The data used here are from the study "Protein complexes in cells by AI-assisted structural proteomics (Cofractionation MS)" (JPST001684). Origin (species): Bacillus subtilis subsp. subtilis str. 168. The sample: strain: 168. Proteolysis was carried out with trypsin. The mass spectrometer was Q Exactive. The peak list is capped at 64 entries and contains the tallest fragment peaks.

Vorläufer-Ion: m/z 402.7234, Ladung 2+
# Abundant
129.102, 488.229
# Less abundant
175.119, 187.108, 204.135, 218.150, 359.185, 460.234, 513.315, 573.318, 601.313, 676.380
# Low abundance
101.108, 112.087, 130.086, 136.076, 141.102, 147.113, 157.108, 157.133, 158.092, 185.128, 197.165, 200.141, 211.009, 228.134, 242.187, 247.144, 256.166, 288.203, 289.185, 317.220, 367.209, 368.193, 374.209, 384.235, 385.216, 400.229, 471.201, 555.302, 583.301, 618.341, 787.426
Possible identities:
- RMAELKG (90%)
Modifications: none
Formula: C33H61N11O10S
Monoisotopic mass: 803.4324 Da
Share of listed intensity explained: 40%
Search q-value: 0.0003
Taxon: Bacillus subtilis
Measured neutral mass: 803.432 Da
Residues whose order the peaks leave open: R1-A3, K6-G7
Peak identities: 204.135 y2+; 317.220 y3+; 359.185 b3+; 488.229 b4+; 601.313 b5+; 187.108 y2-NH3+; 471.201 b4-NH3+; 583.301 b5-H2O+; 460.234 a4+; 573.318 a5+; 101.108 immonium K; 112.087 immonium R-NH3